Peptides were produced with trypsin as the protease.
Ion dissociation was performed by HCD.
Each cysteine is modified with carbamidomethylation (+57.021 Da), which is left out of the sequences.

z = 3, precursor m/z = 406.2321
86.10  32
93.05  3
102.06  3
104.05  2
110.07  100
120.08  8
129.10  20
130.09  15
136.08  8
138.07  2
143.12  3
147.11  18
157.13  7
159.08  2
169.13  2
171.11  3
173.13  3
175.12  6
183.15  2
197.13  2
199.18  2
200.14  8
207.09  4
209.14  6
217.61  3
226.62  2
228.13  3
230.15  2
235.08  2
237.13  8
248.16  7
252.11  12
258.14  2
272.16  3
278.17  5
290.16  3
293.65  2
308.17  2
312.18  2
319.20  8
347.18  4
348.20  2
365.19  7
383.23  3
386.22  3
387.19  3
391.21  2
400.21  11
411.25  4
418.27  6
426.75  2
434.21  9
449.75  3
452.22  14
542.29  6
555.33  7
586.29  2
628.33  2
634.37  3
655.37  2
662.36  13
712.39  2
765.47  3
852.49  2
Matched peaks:
147.11 y1
248.16 y2
319.20 y3
418.27 y4
555.33 y5
278.17 y5^2
765.47 y7
383.23 y7^2
852.49 y8
426.75 y8^2
252.11 b2
365.19 b3
452.22 b4
226.62 b4^2
662.36 b6
400.21 b7^2
449.75 b8^2
129.10 y1-H2O
130.09 y1-NH3
230.15 y2-H2O
235.08 b2-NH3
347.18 b3-H2O
434.21 b4-H2O
217.61 b4-H2O^2
391.21 b7-H2O^2
634.37 a6
143.12 VA-CO internal
171.11 VA internal
200.14 NI-CO internal
209.14 HV-CO internal
228.13 NI internal
237.13 HV internal
272.16 VAT internal
308.17 HVA internal
348.20 PLH internal
86.10 Imm-L/I
110.07 Imm-H
Matches:
  HNISPLHVATK: 0.99
Formula: C54H89N17O15
Share of listed intensity explained: 80%
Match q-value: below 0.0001
Measured neutral mass: 1215.674 Da
Residues whose order the peaks leave open: H1-N2, P5-L6